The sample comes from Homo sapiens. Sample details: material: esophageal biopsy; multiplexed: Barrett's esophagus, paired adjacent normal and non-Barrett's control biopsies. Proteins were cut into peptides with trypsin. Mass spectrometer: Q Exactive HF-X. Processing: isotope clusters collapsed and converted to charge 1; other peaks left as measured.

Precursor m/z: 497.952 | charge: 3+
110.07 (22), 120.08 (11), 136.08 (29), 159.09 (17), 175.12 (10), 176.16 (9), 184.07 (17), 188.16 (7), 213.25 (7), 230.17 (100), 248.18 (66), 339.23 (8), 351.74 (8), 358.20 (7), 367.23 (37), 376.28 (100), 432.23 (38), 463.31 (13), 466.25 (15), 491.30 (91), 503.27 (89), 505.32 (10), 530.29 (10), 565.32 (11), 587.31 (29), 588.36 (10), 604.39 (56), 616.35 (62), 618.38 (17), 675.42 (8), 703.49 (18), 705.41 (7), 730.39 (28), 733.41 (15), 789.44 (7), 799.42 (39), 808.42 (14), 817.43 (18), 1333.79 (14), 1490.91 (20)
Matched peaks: {"376.28": "y1 +K(tmt)", "491.30": "y2 +D", "604.39": "y3 +I", "675.42": "y4 +A", "432.23": "b2 +(tmt)-SD", "503.27": "b3 +A", "616.35": "b4 +L", "730.39": "b5 +N", "817.43": "b6 +S", "799.42": "b6-H2O", "588.36": "a4", "789.44": "a6", "230.17": "cleaved tag"}
Likeliest peptide: (tmt)-SDALNSAIDK(tmt)
P(correct): 0.99
Runners-up: none close
Elemental formula: C58[13C]8H112N14[15N]2O22
Calculated monoisotopic mass: 1490.8346 Da
Backbone bonds with an ion: 8 of 9
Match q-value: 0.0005
Protein match: Catenin alpha-1 (CTNNA1, P35221)
Location: 361-370
Precursor neutral mass: 1490.834 Da